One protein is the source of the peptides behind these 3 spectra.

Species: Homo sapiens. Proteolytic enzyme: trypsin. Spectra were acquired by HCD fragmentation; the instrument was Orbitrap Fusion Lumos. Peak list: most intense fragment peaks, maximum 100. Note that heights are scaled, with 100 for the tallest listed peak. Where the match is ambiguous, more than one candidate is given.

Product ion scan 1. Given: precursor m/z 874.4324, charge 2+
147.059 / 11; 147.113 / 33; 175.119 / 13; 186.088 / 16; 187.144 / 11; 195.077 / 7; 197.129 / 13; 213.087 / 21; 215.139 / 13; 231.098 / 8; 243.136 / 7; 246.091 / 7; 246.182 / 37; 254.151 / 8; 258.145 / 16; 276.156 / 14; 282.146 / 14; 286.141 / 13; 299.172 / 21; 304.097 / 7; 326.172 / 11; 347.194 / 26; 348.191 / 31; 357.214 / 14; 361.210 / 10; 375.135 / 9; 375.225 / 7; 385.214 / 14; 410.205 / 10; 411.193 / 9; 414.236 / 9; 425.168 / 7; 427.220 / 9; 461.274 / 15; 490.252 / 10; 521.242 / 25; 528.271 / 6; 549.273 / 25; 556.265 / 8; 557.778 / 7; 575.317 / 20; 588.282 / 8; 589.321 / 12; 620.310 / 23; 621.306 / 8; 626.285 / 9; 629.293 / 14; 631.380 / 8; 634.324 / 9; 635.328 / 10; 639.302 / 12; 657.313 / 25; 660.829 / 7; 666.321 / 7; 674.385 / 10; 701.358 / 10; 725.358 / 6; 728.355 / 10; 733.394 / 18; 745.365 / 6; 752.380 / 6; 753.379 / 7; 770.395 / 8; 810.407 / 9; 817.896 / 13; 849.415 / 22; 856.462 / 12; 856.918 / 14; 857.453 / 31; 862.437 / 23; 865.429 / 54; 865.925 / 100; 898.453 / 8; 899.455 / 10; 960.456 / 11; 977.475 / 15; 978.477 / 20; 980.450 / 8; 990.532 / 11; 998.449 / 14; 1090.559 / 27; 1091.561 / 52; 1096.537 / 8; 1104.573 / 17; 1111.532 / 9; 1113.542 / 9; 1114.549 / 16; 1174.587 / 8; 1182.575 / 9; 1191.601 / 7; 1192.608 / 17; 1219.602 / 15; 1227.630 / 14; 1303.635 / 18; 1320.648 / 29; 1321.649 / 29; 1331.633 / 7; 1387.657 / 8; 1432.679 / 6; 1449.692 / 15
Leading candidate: QGLETDNKELAC[+71.0371]EVK - probable, 90%
Annotated peaks: 147.11 (y1); 246.18 (y2); 375.23 (y3); 549.27 (y4); 620.31 (y5); 733.39 (y6); 862.44 (y7); 990.53 (y8); 1104.57 (y9); 1219.60 (y10); 1320.65 (y11); 660.83 (y11++); 1449.69 (y12); 725.36 (y12++); 810.41 (y14++); 186.09 (b2); 299.17 (b3); 357.21 (y3-H2O); 1303.64 (y11-NH3); 1432.68 (y12-NH3); 282.15 (b3-NH3); 410.21 (b4-H2O); 411.19 (b4-NH3); 626.29 (b6-H2O); 998.45 (b9-NH3); 1111.53 (b10-NH3); 556.27 (b10-NH3++); 1182.58 (b11-NH3); 865.43 (p-H2O++); 865.93 (p-NH3++); 375.14 (int(AC[+71.0371]E)); 1321.65 (y11 iso1)

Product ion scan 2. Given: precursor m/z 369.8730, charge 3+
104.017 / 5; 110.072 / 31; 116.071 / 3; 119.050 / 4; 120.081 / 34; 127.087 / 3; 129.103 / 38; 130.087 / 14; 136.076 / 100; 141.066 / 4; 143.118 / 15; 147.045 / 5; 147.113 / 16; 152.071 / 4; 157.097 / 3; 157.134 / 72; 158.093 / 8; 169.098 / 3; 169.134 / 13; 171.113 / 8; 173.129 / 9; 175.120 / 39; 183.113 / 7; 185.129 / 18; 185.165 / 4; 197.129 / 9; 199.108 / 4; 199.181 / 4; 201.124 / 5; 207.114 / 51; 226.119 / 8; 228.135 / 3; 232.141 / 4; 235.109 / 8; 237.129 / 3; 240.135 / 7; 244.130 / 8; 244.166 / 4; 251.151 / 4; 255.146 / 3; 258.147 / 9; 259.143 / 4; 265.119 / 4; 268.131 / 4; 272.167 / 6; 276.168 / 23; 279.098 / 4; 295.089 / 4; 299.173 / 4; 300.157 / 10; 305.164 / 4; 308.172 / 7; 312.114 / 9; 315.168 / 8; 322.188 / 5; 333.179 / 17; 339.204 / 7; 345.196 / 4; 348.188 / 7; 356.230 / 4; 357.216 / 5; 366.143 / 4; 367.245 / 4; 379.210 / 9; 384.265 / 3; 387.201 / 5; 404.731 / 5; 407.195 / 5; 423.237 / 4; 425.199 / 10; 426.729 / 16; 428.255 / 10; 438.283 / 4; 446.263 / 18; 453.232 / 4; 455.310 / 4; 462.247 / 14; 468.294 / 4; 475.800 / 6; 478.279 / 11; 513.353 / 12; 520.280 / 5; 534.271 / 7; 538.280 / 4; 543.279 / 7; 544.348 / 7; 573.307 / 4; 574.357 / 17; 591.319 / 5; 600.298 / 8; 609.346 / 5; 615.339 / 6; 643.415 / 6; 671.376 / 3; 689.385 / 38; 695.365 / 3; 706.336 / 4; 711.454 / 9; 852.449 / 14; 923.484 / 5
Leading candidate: ALAYDKLE[+57.0215]K - probable, 90%
Annotated peaks: 147.11 (y1); 333.18 (y2); 446.26 (y3); 574.36 (y4); 689.39 (y5); 345.20 (y5++); 852.45 (y6); 426.73 (y6++); 923.48 (y7); 462.25 (y7++); 185.13 (b2); 129.10 (y1-H2O); 130.09 (y1-NH3); 315.17 (y2-H2O); 428.26 (y3-H2O); 671.38 (y5-H2O); 157.13 (a2); 357.22 (int(DKL)); 407.20 (int(YDK)); 520.28 (int(YDKL)); 543.28 (int(DKLE[+57.0215])); 136.08 (Y immonium)

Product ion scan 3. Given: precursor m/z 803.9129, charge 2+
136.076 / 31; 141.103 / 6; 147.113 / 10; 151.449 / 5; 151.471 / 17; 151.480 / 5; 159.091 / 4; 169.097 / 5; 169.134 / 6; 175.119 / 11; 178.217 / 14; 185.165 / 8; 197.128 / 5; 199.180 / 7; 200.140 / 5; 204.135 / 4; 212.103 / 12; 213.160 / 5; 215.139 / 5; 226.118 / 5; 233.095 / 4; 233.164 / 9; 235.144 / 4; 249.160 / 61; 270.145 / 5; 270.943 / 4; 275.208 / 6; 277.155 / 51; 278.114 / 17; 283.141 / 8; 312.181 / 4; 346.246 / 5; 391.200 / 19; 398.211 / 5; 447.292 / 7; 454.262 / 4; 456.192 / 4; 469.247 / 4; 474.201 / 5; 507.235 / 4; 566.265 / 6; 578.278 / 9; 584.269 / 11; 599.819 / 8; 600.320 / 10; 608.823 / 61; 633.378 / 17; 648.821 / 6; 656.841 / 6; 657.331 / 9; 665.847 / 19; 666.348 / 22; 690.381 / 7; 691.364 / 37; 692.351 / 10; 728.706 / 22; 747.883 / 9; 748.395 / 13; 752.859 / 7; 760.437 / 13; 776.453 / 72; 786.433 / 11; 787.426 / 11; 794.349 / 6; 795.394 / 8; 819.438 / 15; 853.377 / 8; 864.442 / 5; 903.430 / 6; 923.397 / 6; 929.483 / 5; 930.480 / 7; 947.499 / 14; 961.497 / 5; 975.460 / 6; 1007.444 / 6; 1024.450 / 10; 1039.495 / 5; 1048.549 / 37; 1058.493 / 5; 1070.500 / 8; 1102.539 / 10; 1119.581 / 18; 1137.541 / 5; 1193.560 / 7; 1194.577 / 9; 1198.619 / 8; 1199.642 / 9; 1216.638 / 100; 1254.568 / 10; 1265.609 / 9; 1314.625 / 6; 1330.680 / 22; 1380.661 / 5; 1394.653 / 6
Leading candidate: IYNPATQADWTAKK - confident, 99%
Annotated peaks: 147.11 (y1); 275.21 (y2); 346.25 (y3); 447.29 (y4); 633.38 (y5); 748.40 (y6); 819.44 (y7); 947.50 (y8); 1048.55 (y9); 1119.58 (y10); 1216.64 (y11); 608.82 (y11++); 1330.68 (y12); 665.85 (y12++); 277.16 (b2); 391.20 (b3); 929.48 (y8-H2O); 930.48 (y8-NH3); 1198.62 (y11-H2O); 599.82 (y11-H2O++); 656.84 (y12-H2O++); 657.33 (y12-NH3++); 1314.63 (b12-H2O); 249.16 (a2); 795.39 (p-NH3++); 141.10 (int(PA-CO)); 169.10 (int(PA)); 200.14 (int(AK)); 212.10 (int(NP)); 270.15 (int(PAT)); 278.11 (int(YN)); 283.14 (int(NPA)); 474.20 (int(ADWT)); 584.27 (int(PATQAD)); 136.08 (Y immonium); 159.09 (W immonium); 600.32 (y11-H2O++ iso1); 666.35 (y12++ iso1)

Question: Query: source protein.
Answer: Myosin-10 (MYH10, P35580).